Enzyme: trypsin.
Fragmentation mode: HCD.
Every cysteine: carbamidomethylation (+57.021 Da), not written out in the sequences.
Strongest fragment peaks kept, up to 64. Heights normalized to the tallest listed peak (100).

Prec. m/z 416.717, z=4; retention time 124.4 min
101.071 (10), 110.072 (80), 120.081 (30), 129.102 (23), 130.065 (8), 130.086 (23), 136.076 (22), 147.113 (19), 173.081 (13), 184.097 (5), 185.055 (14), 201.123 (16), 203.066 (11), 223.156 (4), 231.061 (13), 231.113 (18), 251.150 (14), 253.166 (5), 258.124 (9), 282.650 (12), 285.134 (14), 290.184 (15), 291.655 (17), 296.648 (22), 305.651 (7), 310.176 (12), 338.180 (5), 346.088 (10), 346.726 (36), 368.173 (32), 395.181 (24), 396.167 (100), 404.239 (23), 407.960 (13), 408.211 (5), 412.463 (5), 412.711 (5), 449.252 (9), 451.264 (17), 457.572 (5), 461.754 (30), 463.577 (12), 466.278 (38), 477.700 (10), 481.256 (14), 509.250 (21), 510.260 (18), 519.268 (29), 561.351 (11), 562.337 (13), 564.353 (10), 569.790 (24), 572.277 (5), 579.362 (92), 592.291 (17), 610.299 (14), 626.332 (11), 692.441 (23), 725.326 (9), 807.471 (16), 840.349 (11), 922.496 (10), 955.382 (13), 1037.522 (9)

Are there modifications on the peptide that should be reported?
No reportable modification.

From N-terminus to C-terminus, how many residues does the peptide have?
It has 13 residues.

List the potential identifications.
QFHLTDDDLLRYK
P(correct): 0.99

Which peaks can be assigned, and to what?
{"147.113": "y1", "310.176": "y2", "466.278": "y3", "579.362": "y4", "290.184": "y4^2", "692.441": "y5", "346.726": "y5^2", "807.471": "y6", "404.239": "y6^2", "922.496": "y7", "461.754": "y7^2", "1037.522": "y8", "519.268": "y8^2", "569.790": "y9^2", "626.332": "y10^2", "463.577": "y11^3", "129.102": "y1-H2O", "130.086": "y1-NH3", "449.252": "y3-NH3", "561.351": "y4-H2O", "562.337": "y4-NH3", "510.260": "y8-H2O^2", "258.124": "b2-H2O", "395.181": "b3-H2O", "396.167": "b3-NH3", "509.250": "b4-NH3", "610.299": "b5-NH3", "305.651": "b5-NH3^2", "725.326": "b6-NH3", "840.349": "b7-NH3", "955.382": "b8-NH3", "477.700": "b8-H2O^2", "101.071": "a1", "412.463": "p-NH3^4", "203.066": "int. DD-CO", "223.156": "int. HL-CO", "231.061": "int. DD", "251.150": "int. HL", "285.134": "int. FH", "346.088": "int. DDD", "110.072": "Imm-H", "120.081": "Imm-F", "136.076": "Imm-Y", "412.711": "p-NH3^4 M+1"}

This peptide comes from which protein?
1,4-alpha-glucan-branching enzyme (GBE1, Q04446), residues 566 to 578.

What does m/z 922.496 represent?
The peak at m/z 922.496 is the ion y7, which here means the last 7 residues (DDLLRYK), charge 1+.

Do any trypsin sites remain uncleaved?
Missed cleavages: 1; C-terminal to R11.